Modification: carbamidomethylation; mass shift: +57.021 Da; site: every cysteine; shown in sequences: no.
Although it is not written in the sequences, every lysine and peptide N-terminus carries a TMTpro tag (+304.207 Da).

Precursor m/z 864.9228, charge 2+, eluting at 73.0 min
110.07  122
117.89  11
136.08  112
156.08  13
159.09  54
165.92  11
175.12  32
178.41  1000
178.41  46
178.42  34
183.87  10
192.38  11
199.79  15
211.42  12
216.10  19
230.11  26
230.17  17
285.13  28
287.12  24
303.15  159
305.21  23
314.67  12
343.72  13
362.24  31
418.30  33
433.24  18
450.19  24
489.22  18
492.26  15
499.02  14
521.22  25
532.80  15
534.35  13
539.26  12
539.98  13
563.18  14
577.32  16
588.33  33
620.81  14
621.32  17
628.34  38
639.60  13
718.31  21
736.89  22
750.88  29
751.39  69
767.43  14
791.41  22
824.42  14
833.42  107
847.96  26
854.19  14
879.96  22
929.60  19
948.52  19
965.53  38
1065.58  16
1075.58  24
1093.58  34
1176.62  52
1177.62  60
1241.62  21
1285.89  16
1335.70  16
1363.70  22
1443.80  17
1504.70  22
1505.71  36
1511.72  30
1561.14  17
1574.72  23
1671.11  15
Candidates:
* GPEYLTQM[Oxidation]WHF: 99%
Elemental formula: C75[13C]7H114N16[15N]2O21S
Error: +0.5 ppm
Matched intensity: 28%
Bonds covered: 7 of 10
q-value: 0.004
From protein: Importin-5 (IPO5, O00410)
Species: Homo sapiens
Observed mass: 1727.831 Da
Termini: one end was not made by the enzyme
What each peak is: 303.15 y2 +HF | 489.22 y3 +W | 362.24 b1 +G | 588.33 b3 +PE | 751.39 b4 +Y | 965.53 b6 +LT | 1093.58 b7 +Q | 285.13 y2-H2O | 1075.58 b7-H2O | 1176.62 b8-CH4SO | 110.07 imm(H) | 136.08 imm(Y) | 159.09 imm(W) | 305.21 whole tag | 1177.62 b8-CH4SO iso1

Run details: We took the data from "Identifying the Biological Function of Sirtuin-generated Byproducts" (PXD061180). Sample origin: Homo sapiens. The proteins were cleaved with trypsin. The instrument was Orbitrap Fusion Lumos, and the fragmentation method was HCD.